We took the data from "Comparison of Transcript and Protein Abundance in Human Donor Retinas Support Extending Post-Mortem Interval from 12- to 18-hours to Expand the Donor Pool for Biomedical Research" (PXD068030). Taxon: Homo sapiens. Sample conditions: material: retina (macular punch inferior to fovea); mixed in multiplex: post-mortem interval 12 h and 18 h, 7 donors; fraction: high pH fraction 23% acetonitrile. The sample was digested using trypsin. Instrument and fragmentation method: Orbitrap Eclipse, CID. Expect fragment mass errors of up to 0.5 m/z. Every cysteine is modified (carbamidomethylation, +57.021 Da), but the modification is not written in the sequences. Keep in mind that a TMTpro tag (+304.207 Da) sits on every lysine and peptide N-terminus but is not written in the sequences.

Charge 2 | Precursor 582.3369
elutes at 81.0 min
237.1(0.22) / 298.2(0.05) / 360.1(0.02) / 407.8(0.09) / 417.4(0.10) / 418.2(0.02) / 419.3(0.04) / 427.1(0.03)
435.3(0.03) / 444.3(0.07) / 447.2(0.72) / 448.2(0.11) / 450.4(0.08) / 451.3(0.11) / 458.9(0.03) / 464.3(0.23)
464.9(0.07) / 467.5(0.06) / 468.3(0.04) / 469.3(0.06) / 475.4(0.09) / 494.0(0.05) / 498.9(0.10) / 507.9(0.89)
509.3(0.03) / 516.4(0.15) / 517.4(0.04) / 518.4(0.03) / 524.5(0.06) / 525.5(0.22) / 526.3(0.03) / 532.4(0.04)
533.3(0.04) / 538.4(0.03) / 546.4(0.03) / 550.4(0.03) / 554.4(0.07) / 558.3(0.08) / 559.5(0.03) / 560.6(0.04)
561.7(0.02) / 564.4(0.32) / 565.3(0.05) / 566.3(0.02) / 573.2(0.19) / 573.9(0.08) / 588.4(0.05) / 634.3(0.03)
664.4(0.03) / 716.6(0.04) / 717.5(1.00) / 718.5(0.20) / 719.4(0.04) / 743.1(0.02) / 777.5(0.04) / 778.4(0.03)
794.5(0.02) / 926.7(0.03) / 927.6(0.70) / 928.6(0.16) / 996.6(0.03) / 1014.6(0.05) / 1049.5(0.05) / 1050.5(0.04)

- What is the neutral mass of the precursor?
  Applying (m/z − 1.00728) × 2 yields 1162.659 Da.

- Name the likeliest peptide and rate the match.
  GLIEPISM (95%)

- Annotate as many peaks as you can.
  237.1 y_2
447.2 y_4
448.2 y_4 M+1
475.4 b_2
558.3 y_5-H2O
573.2 parent-H2O 2+
588.4 b_3
717.5 b_4
718.5 b_4 M+1
927.6 b_6
928.6 b_6 M+1
996.6 b_7-H2O
1014.6 b_7

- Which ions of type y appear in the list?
  y2 and y4.

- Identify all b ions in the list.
  b2, b3, b4, b6 and b7.

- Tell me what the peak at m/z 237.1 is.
  Assignment for m/z 237.1: y_2, i.e. the last 2 residues (SM), charge 1+.